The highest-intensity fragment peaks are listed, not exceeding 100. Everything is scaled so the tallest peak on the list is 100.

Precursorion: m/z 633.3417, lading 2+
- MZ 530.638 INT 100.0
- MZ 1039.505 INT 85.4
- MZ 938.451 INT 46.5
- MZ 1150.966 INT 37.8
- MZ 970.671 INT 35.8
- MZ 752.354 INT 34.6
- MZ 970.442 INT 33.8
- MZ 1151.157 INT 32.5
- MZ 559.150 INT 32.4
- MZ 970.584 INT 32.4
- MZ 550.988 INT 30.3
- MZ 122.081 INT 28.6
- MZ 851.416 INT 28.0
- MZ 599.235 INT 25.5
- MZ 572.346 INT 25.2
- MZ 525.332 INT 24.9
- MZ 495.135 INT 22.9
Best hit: LLTSVFDDVTR 90%
Explained intensity: 30% | Bond coverage: 4 of 10 | Taxon: Spironucleus salmonicida | Neutral mass: 1264.669 Da
Peak identities: 752.35 [y6], 851.42 [y7], 938.45 [y8], 1039.51 [y9]

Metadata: The sample is from Spironucleus salmonicida. The sample: extract: native anti-HA co-immunoprecipitation eluate. For digestion, trypsin was used. MS used: Orbitrap Fusion Lumos.